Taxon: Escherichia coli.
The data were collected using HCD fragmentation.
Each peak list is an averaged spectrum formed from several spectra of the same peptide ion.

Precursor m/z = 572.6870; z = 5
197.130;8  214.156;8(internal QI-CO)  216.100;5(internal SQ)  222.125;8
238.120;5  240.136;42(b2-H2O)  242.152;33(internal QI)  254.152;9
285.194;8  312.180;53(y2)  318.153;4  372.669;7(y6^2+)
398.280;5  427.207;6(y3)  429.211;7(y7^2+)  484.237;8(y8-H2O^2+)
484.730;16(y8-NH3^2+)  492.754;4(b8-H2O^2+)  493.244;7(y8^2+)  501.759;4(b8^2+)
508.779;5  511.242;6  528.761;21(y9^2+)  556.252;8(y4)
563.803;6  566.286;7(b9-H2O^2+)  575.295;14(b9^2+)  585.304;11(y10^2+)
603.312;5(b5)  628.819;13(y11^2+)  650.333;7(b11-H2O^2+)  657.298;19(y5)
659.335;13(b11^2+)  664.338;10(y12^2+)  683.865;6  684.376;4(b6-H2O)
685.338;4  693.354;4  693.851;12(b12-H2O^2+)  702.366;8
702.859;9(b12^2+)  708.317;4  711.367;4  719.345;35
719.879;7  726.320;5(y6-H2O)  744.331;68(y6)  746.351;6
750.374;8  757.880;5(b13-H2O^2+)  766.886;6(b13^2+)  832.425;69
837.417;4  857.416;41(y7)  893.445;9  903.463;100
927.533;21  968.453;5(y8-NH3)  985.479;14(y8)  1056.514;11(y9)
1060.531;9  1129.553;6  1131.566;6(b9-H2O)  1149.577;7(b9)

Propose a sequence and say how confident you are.
EKPTFVYHFPASQASLAQISTEDHR
Estimated probability: 99%
Close rivals: n/a

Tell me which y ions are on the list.
y2, y3, y4, y5, y6, y7, y8, y9, y10, y11 and y12.

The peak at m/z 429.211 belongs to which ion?
At m/z 429.211: y7^2+, corresponding to the last 7 residues (ISTEDHR), charge 2+.